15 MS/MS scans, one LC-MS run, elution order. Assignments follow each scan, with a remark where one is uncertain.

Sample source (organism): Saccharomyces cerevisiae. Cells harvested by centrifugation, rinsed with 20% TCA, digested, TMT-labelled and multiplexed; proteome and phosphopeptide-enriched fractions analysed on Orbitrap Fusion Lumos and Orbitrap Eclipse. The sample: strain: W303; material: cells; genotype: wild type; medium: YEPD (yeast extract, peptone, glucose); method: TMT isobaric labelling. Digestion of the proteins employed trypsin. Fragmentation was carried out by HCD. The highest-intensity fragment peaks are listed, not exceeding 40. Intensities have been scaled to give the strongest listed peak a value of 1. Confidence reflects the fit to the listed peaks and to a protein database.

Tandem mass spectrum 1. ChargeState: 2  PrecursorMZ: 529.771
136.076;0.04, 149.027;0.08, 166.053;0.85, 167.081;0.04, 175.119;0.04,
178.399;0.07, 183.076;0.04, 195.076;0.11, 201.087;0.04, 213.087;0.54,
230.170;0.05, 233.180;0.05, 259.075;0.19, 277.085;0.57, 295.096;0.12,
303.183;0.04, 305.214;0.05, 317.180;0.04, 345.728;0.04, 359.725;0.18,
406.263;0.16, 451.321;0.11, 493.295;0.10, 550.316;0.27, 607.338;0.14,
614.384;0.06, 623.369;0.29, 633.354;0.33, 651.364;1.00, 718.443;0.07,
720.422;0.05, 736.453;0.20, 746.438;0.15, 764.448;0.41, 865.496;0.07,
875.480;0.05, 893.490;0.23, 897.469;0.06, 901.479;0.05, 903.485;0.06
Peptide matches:
#1 (+304.21)-TSGTLEM(+15.99) (0.99)
Interpreted peaks: 166.053 -> y(1), 277.085 -> y(2)-H2O, 295.096 -> y(2), 305.214 -> whole tag, 406.263 -> b(1), 493.295 -> b(2), 550.316 -> b(3), 623.369 -> a(4), 633.354 -> b(4)-H2O, 651.364 -> b(4), 736.453 -> a(5), 746.438 -> b(5)-H2O, 764.448 -> b(5), 865.496 -> a(6), 875.480 -> b(6)-H2O, 893.490 -> b(6)

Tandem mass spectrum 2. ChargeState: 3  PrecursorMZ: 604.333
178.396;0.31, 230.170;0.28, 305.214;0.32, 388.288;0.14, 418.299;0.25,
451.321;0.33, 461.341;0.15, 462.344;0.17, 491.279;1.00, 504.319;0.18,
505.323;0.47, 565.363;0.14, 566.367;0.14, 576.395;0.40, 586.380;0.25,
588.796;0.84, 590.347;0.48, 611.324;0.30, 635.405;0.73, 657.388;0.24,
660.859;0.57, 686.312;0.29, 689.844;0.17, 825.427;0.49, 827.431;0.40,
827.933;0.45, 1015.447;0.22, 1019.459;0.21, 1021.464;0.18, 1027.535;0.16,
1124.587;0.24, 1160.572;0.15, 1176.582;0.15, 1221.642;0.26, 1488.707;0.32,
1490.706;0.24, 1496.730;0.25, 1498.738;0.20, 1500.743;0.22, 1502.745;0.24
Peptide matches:
#1 (+304.21)-ADVPPPSADPSK(+304.21) with a sodium ion in place of a proton (+21.982 Da); the site is not settled (0.90)
Interpreted peaks: 305.214 -> whole tag, 451.321 -> y(1), 491.279 -> b(2), 590.347 -> b(3), 611.324 -> y(9)(2+), 635.405 -> y(3), 660.859 -> y(10)(2+), 1027.535 -> y(7), 1124.587 -> y(8), 1176.582 -> b(9), 1221.642 -> y(9)

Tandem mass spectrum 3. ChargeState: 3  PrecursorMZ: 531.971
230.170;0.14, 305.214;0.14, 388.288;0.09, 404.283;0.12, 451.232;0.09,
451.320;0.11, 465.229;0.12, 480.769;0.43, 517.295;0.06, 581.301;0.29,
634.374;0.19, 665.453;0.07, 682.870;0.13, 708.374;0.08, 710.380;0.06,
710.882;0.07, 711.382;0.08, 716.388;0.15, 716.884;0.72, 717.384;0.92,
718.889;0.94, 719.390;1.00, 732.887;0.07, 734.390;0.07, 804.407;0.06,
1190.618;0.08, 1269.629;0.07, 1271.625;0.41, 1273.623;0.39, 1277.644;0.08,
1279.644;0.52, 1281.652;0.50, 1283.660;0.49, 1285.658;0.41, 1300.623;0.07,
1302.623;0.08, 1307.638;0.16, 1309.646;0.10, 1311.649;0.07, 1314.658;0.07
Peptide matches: no confident match

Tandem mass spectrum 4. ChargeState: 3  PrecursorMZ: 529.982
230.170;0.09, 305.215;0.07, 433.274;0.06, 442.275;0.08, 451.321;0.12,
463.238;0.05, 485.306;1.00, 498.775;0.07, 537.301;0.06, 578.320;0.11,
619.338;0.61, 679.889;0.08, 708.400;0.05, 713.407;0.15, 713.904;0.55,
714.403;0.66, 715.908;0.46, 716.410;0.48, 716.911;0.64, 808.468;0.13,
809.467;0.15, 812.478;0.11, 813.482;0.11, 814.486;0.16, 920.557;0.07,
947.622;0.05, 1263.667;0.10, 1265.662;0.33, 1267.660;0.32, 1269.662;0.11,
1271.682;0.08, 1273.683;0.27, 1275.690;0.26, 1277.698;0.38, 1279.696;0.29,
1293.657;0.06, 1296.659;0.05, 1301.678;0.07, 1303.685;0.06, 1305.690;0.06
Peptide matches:
#1 (+304.21)-QADIGNVIK(+304.21) and a sodium ion in place of a proton (+21.982 Da), position not fixed by the fragments (0.25)
#2 none of these (0.75)
Interpreted peaks: 305.215 -> whole tag, 433.274 -> b(1), 451.321 -> y(1), 947.622 -> y(6)

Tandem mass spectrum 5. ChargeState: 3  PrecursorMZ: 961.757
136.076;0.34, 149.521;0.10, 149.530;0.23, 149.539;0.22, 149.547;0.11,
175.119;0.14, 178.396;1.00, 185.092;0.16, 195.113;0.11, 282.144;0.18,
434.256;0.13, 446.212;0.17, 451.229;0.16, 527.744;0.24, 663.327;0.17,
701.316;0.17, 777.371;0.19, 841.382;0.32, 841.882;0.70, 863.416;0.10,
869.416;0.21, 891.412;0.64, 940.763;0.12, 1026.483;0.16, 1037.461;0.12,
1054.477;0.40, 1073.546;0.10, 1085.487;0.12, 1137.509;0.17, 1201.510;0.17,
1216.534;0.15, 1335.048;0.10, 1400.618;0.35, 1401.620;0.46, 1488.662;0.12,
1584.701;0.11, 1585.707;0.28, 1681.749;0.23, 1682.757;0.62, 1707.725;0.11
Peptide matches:
#1 (+304.21)-ENDNNYM(+15.99)PPSPSMSESSMIFER isolated at M+1 (0.99)
Interpreted peaks: 136.076 -> Y immonium, 175.119 -> y(1), 185.092 -> int. PS, 195.113 -> int. PP, 282.144 -> int. PPS, 434.256 -> b(1), 451.229 -> y(3), 663.327 -> b(3), 777.371 -> b(4), 841.382 -> y(15)(2+), 841.882 -> y(15)(2+)+i, 863.416 -> a(5), 869.416 -> y(7), 891.412 -> b(5), 1026.483 -> a(6), 1054.477 -> b(6), 1085.487 -> y(9), 1137.509 -> b(7)-CH4SO, 1201.510 -> b(7), 1216.534 -> y(10), 1400.618 -> y(12), 1401.620 -> y(12)+i, 1584.701 -> y(14), 1585.707 -> y(14)+i, 1681.749 -> y(15), 1682.757 -> y(15)+i

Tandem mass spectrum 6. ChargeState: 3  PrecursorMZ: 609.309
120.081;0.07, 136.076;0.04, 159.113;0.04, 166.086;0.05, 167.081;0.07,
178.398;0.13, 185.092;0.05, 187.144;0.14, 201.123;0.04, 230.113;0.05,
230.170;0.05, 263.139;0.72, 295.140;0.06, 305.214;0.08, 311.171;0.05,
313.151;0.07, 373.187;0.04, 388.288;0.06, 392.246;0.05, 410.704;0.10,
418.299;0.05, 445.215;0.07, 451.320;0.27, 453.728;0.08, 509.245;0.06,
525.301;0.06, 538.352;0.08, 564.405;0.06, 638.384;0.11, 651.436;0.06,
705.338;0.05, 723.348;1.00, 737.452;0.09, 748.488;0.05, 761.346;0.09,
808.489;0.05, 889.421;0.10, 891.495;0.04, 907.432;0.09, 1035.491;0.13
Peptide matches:
#1 (+304.21)-STDDPSQLSVTQPF (0.90)
Interpreted peaks: 120.081 -> F immonium, 166.086 -> y(1), 167.081 -> int. PS-H2O, 185.092 -> int. PS, 201.123 -> int. LS, 230.113 -> int. TQ, 263.139 -> y(2), 295.140 -> int. PSQ-H2O, 305.214 -> whole tag, 313.151 -> int. PSQ, 373.187 -> y(3)-H2O, 392.246 -> b(1), 445.215 -> y(12)(3+), 705.338 -> b(4)-H2O, 723.348 -> b(4), 889.421 -> b(6)-H2O, 907.432 -> b(6), 1035.491 -> b(7)

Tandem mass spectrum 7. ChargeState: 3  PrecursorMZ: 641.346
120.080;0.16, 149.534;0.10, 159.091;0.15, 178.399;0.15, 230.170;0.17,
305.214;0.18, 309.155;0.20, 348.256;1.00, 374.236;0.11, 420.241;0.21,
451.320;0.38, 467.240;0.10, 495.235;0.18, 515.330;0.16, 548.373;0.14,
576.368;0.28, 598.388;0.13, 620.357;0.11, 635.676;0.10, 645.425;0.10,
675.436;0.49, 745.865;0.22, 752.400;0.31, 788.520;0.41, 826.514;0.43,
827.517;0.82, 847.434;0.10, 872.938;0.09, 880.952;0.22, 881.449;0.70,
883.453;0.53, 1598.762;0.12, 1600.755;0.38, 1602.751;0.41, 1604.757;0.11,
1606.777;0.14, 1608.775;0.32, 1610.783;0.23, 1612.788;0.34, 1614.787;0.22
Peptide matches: no reliable match

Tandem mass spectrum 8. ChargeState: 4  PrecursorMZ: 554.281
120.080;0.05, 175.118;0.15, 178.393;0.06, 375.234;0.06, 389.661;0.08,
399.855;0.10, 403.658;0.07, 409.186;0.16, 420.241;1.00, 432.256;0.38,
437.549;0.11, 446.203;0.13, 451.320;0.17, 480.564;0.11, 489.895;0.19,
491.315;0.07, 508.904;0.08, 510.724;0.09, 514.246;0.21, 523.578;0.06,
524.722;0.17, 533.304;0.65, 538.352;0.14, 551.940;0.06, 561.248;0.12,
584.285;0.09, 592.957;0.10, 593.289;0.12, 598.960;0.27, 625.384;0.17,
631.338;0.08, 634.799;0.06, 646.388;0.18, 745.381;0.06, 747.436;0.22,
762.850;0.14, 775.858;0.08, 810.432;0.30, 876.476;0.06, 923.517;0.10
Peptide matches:
#1 (+304.21)-DPNNLSNQLETLTGSIR and a calcium ion in place of two protons (+37.947 Da), position not fixed by the fragments (0.90)
Interpreted peaks: 175.118 -> y(1), 375.234 -> y(3), 420.241 -> b(1), 432.256 -> y(4), 533.304 -> y(5), 631.338 -> b(3), 646.388 -> y(6), 745.381 -> b(4), 747.436 -> y(7)

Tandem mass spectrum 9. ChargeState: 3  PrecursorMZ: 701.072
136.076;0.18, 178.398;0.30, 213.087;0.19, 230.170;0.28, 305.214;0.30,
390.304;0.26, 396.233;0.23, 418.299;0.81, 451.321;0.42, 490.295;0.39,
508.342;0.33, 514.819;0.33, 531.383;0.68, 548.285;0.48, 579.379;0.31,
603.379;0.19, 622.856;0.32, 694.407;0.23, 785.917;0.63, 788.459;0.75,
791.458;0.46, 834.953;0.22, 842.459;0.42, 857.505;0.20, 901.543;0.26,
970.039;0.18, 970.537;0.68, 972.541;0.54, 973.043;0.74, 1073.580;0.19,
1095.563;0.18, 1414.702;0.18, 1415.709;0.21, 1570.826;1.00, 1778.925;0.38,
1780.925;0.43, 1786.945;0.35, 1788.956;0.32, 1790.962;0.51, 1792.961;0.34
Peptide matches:
#1 (+304.21)-IIPNDTDIVTLEK(+304.21) with a sodium ion in place of a proton (+21.982 Da) (unlocalised) (0.40)
#2 none of these (0.60)
Interpreted peaks: 305.214 -> whole tag, 390.304 -> a(1), 418.299 -> b(1), 451.321 -> y(1), 531.383 -> b(2), 622.856 -> y(8)(2+), 785.917 -> y(11)(2+), 842.459 -> y(12)(2+), 857.505 -> b(5), 1095.563 -> b(7), 1570.826 -> y(11)

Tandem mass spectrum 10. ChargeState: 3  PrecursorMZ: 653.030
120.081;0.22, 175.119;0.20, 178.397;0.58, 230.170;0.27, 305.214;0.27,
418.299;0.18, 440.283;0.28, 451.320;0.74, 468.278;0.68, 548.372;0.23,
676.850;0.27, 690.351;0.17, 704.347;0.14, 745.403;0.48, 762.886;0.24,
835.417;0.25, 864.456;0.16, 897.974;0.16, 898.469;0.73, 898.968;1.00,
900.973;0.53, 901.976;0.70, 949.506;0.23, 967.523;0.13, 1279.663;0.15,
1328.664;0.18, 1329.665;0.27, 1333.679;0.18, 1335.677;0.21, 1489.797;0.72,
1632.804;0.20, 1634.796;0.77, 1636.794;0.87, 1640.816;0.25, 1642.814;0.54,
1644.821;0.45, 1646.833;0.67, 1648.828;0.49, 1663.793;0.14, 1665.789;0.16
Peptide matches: no reliable match

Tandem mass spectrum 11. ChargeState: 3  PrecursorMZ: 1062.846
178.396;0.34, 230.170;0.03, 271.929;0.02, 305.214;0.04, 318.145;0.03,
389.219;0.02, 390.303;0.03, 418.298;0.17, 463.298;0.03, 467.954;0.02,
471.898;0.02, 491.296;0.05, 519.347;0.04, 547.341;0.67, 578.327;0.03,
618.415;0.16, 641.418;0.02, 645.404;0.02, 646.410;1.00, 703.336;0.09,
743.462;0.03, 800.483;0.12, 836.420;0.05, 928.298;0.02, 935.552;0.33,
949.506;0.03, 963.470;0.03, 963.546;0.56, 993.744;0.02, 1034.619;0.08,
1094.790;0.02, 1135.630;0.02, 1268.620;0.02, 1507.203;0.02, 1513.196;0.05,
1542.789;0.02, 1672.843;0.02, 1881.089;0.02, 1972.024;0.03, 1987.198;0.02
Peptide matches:
#1 (+304.21)-WSSLNNFDMDEMEFK(+304.21)PENSTR isolated at M+1 (0.90)
Interpreted peaks: 305.214 -> whole tag, 463.298 -> a(1), 491.296 -> b(1), 578.327 -> b(2), 703.336 -> y(6), 836.420 -> y(11)(2+), 1135.630 -> y(7), 1268.620 -> b(8), 1542.789 -> y(10)

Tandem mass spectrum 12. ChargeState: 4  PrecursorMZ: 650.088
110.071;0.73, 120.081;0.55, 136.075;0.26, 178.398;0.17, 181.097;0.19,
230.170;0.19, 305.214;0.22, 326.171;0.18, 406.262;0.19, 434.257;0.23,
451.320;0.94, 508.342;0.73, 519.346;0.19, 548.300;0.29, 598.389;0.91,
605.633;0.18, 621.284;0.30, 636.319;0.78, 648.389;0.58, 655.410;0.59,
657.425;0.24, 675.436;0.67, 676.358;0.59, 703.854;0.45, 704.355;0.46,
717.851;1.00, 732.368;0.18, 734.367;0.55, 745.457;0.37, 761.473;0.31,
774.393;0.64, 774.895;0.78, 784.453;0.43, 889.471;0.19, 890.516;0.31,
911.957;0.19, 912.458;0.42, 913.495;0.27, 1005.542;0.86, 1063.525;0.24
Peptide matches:
#1 (+304.21)-ENQVNFVNYIHEEFGK(+304.21) and a sodium ion in place of a proton (+21.982 Da), position not fixed by the fragments (0.90)
Interpreted peaks: 110.071 -> H immonium, 120.081 -> F immonium, 136.075 -> Y immonium, 305.214 -> whole tag, 406.262 -> a(1), 434.257 -> b(1), 451.320 -> y(1), 508.342 -> y(2), 548.300 -> b(2), 655.410 -> y(3), 676.358 -> b(3), 784.453 -> y(4), 889.471 -> b(5), 911.957 -> y(12)(2+)

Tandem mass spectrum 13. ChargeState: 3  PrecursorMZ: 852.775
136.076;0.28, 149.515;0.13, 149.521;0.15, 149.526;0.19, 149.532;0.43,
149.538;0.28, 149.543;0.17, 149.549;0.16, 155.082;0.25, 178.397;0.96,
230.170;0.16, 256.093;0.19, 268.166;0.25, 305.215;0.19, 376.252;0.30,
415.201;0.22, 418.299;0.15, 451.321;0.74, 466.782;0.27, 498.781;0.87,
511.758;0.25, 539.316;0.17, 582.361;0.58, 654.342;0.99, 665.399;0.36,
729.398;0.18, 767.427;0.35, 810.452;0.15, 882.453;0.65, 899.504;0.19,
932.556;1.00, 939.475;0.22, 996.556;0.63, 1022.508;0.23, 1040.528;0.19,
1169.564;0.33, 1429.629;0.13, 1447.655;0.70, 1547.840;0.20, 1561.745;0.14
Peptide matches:
#1 (+304.21)-AYDLDGTEYDIPGLM(+15.99)MK(+304.21) (0.90)
Interpreted peaks: 136.076 -> Y immonium, 155.082 -> int. PG, 268.166 -> int. IPG, 305.215 -> whole tag, 376.252 -> b(1), 415.201 -> int. PGLM(+15.99), 451.321 -> y(1), 466.782 -> y(6)-CH4SO(2+), 498.781 -> y(6)(2+), 539.316 -> b(2), 582.361 -> y(2), 654.342 -> b(3), 665.399 -> y(3)-CH4SO, 729.398 -> y(3), 767.427 -> b(4), 882.453 -> b(5), 899.504 -> y(5), 932.556 -> y(6)-CH4SO, 939.475 -> b(6), 996.556 -> y(6), 1022.508 -> b(7)-H2O, 1040.528 -> b(7), 1169.564 -> b(8), 1447.655 -> b(10)

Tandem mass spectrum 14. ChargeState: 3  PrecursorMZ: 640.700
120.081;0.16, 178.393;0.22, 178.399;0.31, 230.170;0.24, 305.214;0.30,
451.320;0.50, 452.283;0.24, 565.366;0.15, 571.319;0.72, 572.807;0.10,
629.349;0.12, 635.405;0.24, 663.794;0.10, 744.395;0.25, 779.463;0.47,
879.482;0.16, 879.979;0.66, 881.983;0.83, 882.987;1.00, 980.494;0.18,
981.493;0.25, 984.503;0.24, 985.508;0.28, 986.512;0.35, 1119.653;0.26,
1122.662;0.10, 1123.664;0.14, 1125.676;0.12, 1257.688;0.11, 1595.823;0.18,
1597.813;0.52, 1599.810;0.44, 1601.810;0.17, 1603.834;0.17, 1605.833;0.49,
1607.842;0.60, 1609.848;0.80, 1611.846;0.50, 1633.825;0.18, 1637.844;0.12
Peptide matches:
#1 (+304.21)-FIVDGQWLPSK(+304.21) and a sodium ion in place of a proton (+21.982 Da), position not fixed by the fragments (0.40)
#2 none of these (0.60)
Interpreted peaks: 120.081 -> F immonium, 305.214 -> whole tag, 451.320 -> y(1), 452.283 -> b(1), 565.366 -> b(2), 635.405 -> y(3), 1119.653 -> y(7)

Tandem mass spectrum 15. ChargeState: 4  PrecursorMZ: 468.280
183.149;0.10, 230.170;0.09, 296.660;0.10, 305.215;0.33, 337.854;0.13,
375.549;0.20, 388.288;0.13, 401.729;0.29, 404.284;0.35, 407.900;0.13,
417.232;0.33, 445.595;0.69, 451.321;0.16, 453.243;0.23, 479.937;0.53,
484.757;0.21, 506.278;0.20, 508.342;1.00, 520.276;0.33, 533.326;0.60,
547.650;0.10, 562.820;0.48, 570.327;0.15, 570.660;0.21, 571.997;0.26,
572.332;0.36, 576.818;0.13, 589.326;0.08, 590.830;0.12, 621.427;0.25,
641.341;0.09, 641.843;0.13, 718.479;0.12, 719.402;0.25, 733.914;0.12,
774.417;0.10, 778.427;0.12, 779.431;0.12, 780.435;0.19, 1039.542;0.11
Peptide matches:
#1 (+304.21)-VEVNLAAIPLGK(+304.21) and a calcium ion in place of two protons (+37.947 Da), position not fixed by the fragments (0.90)
Interpreted peaks: 305.215 -> whole tag, 404.284 -> b(1), 451.321 -> y(1), 508.342 -> y(2), 621.427 -> y(3), 718.479 -> y(4), 733.914 -> y(11)(2+), 1039.542 -> b(7)